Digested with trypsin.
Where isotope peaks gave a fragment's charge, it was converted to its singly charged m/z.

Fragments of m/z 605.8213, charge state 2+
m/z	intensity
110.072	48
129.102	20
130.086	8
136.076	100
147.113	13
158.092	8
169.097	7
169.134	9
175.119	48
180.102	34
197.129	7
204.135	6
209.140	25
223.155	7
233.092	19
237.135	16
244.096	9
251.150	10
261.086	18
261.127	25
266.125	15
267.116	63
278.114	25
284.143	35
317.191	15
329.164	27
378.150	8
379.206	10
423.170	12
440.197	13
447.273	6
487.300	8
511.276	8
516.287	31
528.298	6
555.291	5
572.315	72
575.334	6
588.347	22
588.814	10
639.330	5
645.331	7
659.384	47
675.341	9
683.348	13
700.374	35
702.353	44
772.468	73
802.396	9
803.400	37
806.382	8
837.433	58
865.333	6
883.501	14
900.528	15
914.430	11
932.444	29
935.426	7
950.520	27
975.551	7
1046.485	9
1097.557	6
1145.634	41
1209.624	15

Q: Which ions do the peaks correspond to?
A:
- 175.119: y1
- 572.315: y6
- 700.374: y7
- 837.433: y8
- 950.520: y9
- 1097.557: y10
- 261.127: b2
- 511.276: b4
- 639.330: b5
- 158.092: y1-NH3
- 555.291: y6-NH3
- 683.348: y7-NH3
- 197.129: b2-CH4SO
- 447.273: b4-CH4SO
- 575.334: b5-CH4SO
- 806.382: b7-NH3
- 110.072: Imm-H

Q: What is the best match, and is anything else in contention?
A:
* IM(+15.99)IHQPSGGVR 0.99

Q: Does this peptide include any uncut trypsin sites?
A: The peptide contains none.

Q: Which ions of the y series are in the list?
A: y1, y6, y7, y8, y9 and y10.